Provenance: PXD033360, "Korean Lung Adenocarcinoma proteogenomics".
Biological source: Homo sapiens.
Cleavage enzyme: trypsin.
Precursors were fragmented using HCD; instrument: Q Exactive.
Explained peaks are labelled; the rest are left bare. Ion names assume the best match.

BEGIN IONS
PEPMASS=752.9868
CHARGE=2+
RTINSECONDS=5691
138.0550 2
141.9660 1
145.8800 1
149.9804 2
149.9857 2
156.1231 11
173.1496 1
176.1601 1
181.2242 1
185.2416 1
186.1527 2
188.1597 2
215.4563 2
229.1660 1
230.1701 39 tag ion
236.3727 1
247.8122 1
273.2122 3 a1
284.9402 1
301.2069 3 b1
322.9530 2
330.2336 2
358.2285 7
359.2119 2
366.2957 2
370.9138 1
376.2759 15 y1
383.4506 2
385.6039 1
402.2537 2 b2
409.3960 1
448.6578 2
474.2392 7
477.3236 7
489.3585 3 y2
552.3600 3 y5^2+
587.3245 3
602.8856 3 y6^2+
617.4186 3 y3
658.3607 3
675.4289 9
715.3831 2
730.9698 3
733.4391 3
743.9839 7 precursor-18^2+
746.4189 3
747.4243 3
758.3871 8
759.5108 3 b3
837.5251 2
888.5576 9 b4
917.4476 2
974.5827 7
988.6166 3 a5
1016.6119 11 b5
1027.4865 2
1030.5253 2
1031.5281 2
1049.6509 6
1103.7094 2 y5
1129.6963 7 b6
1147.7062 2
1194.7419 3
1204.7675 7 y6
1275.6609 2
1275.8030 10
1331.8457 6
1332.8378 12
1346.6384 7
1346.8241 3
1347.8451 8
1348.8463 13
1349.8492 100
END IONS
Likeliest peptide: (tmt)-ATK(tmt)EQLK(tmt) - 98%
Elemental formula: C59[13C]12H124N13[15N]3O18
Calculated monoisotopic mass: 1503.9593 Da
Mass error: -0.2 ppm
Backbone bonds with an ion: 6 of 6
Source protein: Albumin (ALB, P02768)
Stretches of unproven order: none